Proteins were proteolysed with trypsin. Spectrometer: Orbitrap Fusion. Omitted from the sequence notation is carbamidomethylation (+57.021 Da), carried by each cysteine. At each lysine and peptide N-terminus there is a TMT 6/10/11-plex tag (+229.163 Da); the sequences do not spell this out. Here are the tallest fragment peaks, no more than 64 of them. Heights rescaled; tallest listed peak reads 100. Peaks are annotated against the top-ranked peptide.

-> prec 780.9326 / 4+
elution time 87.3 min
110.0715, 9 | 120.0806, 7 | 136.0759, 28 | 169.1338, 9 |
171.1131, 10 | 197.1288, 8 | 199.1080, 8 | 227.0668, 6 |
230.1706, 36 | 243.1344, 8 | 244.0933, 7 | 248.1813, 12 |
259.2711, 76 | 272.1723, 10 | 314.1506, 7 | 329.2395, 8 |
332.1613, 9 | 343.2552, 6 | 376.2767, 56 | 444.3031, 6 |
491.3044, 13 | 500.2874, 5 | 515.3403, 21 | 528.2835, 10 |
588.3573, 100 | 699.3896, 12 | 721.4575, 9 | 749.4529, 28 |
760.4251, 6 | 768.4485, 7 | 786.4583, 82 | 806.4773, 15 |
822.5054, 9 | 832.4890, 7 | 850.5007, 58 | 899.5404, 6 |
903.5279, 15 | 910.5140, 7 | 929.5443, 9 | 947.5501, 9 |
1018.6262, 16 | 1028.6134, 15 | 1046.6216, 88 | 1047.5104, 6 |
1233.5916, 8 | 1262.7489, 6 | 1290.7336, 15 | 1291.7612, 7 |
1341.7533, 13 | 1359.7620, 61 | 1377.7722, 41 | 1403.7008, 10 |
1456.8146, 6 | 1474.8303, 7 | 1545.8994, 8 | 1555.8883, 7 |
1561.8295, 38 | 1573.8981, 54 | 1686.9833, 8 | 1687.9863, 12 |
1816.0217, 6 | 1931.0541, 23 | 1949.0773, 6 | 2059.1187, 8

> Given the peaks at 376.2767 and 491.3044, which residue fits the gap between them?
The residue matching the gap of 115.0277 is aspartate (D), residue mass 115.0269.

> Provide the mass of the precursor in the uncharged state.
3119.701 Da = 4 × (m/z − 1.00728).

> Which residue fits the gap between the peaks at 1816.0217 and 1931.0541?
The gap equals 115.0324 and corresponds to aspartate (D), which has a residue mass of 115.0269.

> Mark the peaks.
376.2767: y1, 491.3044: y2, 588.3573: y3, 786.4583: y5, 899.5404: y6, 343.2552: b1, 444.3031: b2, 515.3403: b3, 749.4529: b5, 850.5007: b6, 947.5501: b7, 1046.6216: b8, 1290.7336: b10, 1377.7722: b11, 1474.8303: b12, 1573.8981: b13, 1686.9833: b14, 1816.0217: b15, 1931.0541: b16, 2059.1187: b17, 768.4485: y5-H2O, 832.4890: b6-H2O, 929.5443: b7-H2O, 1028.6134: b8-H2O, 1359.7620: b11-H2O, 1456.8146: b12-H2O, 1555.8883: b13-H2O, 721.4575: a5, 822.5054: a6, 1018.6262: a8, 1262.7489: a10, 1545.8994: a13, 169.1338: internal PV-CO, 171.1131: internal TP-CO, 197.1288: internal PV, 199.1080: internal TP, 243.1344: internal LE, 244.0933: internal DQ, 314.1506: internal PFS-H2O, 332.1613: internal PFS, 528.2835: internal PVPFS, 110.0715: Imm-H, 120.0806: Imm-F, 136.0759: Imm-Y, 230.1706: cleaved tag, 1687.9863: b14 13C

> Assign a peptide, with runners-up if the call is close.
  ITAPHTPVPFSPVLEDQYLPTPDK	0.99

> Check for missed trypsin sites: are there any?
No missed sites.

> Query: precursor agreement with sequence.
m/z calculated: 780.9310. Resulting error: +2.1 ppm.